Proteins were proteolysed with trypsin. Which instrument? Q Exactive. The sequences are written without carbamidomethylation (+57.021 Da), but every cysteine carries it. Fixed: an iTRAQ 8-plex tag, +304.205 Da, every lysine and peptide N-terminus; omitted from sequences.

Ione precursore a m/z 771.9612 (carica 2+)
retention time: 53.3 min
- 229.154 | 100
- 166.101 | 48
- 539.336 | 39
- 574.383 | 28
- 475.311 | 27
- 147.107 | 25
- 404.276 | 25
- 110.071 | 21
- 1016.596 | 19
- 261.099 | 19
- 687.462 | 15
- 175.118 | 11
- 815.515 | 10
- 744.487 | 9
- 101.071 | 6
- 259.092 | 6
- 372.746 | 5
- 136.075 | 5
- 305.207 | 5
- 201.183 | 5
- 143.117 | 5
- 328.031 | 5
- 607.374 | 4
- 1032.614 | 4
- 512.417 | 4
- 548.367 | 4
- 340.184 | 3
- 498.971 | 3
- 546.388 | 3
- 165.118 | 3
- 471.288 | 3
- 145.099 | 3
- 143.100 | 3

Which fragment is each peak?
229.154,y2
404.276,b1
475.311,b2
574.383,b3
687.462,b4
744.487,b5
815.515,b6
1016.596,b9
340.184,y3-NH3
546.388,a3
101.071,imm Q
305.207,tag ion

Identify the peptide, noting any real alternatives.
VAVLGASGGIGQPL - 99%